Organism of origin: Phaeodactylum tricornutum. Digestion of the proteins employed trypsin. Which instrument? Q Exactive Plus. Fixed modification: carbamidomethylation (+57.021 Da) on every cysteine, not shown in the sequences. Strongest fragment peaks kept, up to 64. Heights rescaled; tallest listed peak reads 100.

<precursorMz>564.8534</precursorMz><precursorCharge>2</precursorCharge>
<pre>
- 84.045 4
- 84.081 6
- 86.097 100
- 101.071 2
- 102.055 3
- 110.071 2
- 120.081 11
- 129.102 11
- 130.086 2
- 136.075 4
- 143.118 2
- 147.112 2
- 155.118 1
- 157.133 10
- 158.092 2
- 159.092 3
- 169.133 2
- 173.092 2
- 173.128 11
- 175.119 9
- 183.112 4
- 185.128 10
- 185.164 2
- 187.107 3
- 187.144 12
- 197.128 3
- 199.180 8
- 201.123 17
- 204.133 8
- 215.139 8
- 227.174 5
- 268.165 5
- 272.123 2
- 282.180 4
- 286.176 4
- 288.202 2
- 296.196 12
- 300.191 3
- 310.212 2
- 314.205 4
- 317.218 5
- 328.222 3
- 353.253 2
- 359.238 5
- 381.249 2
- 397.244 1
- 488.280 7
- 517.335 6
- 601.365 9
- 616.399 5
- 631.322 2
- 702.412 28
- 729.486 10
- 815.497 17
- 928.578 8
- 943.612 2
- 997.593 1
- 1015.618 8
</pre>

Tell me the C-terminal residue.
That is lysine (K).

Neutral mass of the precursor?
1127.692 Da, found by subtracting 1.00728 from the m/z and multiplying the difference by 2.

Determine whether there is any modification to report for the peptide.
None to report.

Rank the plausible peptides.
LLSGSLQIVAK
ID confidence: 0.95

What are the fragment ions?
147.112 = y1; 317.218 = y3; 815.497 = y8; 1015.618 = y10; 227.174 = b2; 314.205 = b3; 129.102 = y1-H2O; 130.086 = y1-NH3; 201.123 = y2-NH3; 300.191 = y3-NH3; 997.593 = y10-H2O; 296.196 = b3-H2O; 199.180 = a2; 84.045 = imm. Q-NH3; 84.081 = imm. K-NH3; 86.097 = imm. L/I; 101.071 = imm. Q

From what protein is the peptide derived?
Mercuric reductase (PTTT1_LOCUS50507, A0A8J9SWX6), residues 3 to 13.

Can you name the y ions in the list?
y1, y3, y8 and y10.